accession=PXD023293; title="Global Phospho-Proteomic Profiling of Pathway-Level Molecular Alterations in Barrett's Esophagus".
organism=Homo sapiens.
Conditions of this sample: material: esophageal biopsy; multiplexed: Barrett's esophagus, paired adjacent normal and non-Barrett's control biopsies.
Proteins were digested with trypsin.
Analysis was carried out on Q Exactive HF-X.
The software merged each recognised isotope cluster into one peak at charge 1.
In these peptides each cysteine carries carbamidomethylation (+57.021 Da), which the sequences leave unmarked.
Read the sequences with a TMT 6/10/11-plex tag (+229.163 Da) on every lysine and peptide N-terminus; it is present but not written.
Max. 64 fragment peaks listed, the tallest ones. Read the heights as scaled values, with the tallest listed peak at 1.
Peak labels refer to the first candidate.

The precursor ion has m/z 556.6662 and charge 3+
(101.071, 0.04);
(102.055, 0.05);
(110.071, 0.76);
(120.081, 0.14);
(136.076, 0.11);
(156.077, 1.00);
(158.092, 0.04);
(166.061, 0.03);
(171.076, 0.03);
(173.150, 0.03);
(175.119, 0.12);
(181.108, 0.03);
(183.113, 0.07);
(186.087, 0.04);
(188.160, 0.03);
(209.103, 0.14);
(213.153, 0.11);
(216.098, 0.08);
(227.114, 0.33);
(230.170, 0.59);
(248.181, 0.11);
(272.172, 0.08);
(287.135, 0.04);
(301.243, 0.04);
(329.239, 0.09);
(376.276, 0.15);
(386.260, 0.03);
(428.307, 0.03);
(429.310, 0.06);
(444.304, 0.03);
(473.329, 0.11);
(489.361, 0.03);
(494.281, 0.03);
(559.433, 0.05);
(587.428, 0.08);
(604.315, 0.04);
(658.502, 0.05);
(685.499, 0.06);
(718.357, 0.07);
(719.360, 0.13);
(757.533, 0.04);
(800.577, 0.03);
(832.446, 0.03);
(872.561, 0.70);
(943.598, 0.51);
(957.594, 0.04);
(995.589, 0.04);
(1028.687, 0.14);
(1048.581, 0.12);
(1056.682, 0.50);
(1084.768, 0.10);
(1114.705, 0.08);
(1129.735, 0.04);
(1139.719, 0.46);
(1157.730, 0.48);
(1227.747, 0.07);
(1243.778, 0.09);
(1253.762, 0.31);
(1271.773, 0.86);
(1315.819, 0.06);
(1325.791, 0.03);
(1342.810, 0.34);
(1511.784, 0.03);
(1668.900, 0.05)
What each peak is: [(156.077, "y1 +H"), (227.114, "y2 +A"), (587.428, "b1 +K"), (757.533, "b3 +VA"), (872.561, "b4 +D"), (943.598, "b5 +A"), (1056.682, "b6 +L"), (1157.730, "b7 +T"), (1271.773, "b8 +N"), (1342.810, "b9 +A"), (209.103, "y2-H2O"), (1139.719, "b7-H2O"), (1253.762, "b8-H2O"), (1325.791, "b9-NH3"), (559.433, "a1"), (658.502, "a2"), (1028.687, "a6"), (1129.735, "a7"), (1243.778, "a8"), (158.092, "internal NA-CO"), (186.087, "internal NA"), (216.098, "internal TN"), (287.135, "internal TNA"), (110.071, "imm. H"), (230.170, "cleaved tag")]
ID: KVADALTNAVAH 0.99
PTMs: only the fixed ones; Formula: C68[13C]8H128N18[15N]2O21; Monoisotopic mass: 1666.9772 Da; Error: -0.3 ppm; Intensity explained: 75%; Bonds covered: 10 of 11; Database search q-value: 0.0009; Source protein: Hemoglobin subunit alpha (HBA1, P69905); Residues: 62-73; Cleavage: one end was not made by the enzyme